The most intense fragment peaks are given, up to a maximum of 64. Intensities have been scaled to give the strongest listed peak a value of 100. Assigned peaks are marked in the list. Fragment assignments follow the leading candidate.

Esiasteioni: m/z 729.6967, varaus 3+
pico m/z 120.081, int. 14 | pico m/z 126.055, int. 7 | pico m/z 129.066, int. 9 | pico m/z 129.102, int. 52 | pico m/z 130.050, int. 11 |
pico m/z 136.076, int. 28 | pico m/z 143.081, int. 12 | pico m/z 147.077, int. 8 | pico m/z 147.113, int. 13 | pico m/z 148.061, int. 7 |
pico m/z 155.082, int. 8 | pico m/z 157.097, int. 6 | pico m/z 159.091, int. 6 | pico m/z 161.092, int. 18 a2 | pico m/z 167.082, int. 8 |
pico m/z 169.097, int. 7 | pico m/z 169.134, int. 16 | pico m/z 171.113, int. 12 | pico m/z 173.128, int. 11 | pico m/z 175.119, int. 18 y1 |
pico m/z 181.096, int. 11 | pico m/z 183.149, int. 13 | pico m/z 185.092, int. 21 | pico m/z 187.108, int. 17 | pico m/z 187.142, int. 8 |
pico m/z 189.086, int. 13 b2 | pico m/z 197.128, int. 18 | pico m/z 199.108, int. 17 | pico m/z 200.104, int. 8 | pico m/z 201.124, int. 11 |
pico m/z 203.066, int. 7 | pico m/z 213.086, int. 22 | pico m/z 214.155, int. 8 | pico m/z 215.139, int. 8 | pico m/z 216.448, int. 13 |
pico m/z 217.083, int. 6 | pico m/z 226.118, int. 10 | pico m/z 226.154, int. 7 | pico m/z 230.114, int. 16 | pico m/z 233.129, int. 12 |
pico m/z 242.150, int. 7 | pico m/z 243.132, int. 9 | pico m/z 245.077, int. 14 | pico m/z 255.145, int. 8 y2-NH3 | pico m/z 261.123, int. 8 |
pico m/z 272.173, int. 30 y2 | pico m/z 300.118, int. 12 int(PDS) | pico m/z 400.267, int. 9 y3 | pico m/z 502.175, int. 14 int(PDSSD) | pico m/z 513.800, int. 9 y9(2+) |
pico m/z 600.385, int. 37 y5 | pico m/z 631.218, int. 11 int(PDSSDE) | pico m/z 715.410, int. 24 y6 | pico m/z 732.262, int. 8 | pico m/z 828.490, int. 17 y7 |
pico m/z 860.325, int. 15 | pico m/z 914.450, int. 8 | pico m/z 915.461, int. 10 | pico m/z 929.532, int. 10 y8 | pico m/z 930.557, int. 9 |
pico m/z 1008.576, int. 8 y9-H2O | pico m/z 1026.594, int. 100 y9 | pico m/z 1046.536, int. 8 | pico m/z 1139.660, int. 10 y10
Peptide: STPDSSDETQLPTIDSIKPR
Probability: 99%
Close rivals: none in contention
Modified residues: none
Calculated monoisotopic mass: 2186.0703 Da
Precursor error: -0.9 ppm
Intensity explained: 38%
Protein: Mitochondrial intermembrane space import and assembly protein 40 (mia40, Q4WGL2)
Residues the ladder does not order: S1-T2, P3-Q10, S16-I17

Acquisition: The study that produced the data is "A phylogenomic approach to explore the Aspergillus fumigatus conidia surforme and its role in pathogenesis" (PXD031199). Experimental condition: material: conidial surface peptides (trypsin shaving); medium: potato dextrose agar. Digestion: trypsin. Mass spectrometer: Q Exactive HF.